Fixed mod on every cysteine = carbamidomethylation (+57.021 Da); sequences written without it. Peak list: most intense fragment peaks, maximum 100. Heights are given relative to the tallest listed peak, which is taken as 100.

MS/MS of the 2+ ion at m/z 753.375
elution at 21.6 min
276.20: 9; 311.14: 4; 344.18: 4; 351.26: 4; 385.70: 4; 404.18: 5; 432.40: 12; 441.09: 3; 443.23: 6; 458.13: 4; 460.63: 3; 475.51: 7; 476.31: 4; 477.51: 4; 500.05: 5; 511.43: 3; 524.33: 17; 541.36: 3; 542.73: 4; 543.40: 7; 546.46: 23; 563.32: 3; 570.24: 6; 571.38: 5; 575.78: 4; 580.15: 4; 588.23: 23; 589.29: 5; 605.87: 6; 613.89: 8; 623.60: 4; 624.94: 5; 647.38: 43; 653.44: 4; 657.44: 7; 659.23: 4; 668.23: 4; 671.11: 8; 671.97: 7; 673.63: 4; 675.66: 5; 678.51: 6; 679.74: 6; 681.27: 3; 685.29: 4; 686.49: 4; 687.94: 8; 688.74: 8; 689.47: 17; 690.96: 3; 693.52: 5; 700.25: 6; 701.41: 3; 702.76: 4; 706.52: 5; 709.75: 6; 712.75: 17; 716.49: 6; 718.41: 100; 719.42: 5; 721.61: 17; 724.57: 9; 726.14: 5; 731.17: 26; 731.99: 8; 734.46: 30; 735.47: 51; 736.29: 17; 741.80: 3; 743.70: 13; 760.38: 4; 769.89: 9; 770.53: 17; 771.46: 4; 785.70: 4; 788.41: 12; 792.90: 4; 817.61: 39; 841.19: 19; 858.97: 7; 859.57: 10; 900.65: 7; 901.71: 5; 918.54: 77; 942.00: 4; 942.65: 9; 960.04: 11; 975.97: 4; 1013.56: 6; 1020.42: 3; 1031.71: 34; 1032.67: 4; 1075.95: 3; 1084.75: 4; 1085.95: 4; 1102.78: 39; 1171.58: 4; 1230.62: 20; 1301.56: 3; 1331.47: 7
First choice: M[Oxidation]GAQALTVATNQER, probability 99%
Intensity explained: 49%
Bonds covered: 9 of 13
Precursor neutral mass: 1504.735 Da
Stretches of unproven order: M1-A3, Q12-R14
Peak assignments:
276.20: b3
404.18: b4
432.40: y3
458.13: b5-NH3
546.46: y4
588.23: b6
589.29: b6 M+1
647.38: y5
689.47: b7
718.41: y6
719.42: y6 M+1
770.53: b8-H2O
788.41: b8
817.61: y7
859.57: b9
900.65: y8-H2O
918.54: y8
942.65: b10-H2O
1013.56: y9-H2O
1031.71: y9
1032.67: y9 M+1
1084.75: y10-H2O
1102.78: y10
1230.62: y11

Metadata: The sample: organism: Thraustochytrium sp; strain: ATCC 26185; material: cells; treatment: NaCl 0 g/L. Protein digestion was performed with trypsin. Ion dissociation was performed by CID. Fragment masses are of low resolution, good to about 0.5 m/z.